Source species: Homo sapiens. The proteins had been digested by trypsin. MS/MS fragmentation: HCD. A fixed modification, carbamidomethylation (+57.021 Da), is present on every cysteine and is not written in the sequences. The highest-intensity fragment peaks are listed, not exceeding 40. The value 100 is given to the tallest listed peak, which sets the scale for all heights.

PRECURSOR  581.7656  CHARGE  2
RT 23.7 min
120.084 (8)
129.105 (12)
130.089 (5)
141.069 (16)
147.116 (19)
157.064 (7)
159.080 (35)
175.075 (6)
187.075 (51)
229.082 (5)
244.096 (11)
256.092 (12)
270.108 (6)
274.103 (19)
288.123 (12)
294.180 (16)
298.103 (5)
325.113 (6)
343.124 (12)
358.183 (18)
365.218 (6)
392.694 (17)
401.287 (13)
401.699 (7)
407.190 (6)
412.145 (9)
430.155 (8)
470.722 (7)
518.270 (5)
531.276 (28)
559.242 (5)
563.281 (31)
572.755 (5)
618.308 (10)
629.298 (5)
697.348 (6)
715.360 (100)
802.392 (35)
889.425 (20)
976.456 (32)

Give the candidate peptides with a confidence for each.
- GESSSPSPSAEK (confident)

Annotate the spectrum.
256.092 b3-H2O
274.103 b3
343.124 b4-H2O
358.183 y7++
392.694 y8-H2O++
401.699 y8++
430.155 b5-H2O
531.276 y5
572.755 precursor-H2O++
618.308 y6
697.348 y7-H2O
715.360 y7
802.392 y8
889.425 y9
976.456 y10